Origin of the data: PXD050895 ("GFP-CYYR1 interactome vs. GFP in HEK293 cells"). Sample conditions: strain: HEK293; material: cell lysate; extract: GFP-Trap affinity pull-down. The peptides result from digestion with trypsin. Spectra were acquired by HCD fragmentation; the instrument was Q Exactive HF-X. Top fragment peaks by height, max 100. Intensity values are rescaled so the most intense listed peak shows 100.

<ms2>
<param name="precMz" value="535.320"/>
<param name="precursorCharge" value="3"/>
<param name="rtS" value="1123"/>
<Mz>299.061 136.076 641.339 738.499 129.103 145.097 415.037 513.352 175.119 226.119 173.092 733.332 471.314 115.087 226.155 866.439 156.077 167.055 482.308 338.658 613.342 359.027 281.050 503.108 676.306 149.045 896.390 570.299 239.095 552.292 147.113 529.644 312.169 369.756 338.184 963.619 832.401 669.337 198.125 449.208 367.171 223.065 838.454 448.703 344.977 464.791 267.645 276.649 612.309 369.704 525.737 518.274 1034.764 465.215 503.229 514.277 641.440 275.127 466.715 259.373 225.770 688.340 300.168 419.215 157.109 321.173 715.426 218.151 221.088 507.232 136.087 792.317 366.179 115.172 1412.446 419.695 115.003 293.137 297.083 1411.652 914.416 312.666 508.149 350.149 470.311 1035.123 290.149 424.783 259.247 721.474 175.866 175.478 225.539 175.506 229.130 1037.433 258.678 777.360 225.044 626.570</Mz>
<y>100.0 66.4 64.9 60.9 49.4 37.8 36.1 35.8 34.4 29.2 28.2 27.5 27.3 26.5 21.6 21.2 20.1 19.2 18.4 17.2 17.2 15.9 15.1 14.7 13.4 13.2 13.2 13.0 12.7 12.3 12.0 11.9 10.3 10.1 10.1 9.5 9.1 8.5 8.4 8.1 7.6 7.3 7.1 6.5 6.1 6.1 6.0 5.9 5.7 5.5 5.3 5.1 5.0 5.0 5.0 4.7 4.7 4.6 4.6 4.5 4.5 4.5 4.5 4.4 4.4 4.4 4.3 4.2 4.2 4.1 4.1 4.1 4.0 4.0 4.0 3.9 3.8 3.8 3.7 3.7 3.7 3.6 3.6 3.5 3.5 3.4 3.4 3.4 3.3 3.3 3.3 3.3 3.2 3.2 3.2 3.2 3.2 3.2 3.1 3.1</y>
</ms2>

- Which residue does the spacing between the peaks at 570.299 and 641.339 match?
  Difference 71.040, in line with alanine (A) (residue mass 71.037).

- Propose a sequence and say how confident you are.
  RAPASSAPQPKPLKR (0.90)

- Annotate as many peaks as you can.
  y1 = 175.119, y4 = 513.352, y5 = 641.440, y6 = 738.499, y6(2+) = 369.756, y8 = 963.619, y8(2+) = 482.308, b6 = 570.299, b7 = 641.339, b7(2+) = 321.173, b8(2+) = 369.704, b9 = 866.439, b14(2+) = 715.426, y1-18 = 157.109, y6-17 = 721.474, b6-18 = 552.292, b6-18(2+) = 276.649, b7-18(2+) = 312.169, a7 = 613.342, a9 = 838.454, p-17(3+) = 529.644
Another precursor seems to contribute: TAYGPNGM(+15.99)NK, charge 2, m/z 534.74; its peaks: y1 = 147.113, b2 = 173.092, y4 = 465.215, y6 = 676.306, y7 = 733.332, y8 = 896.390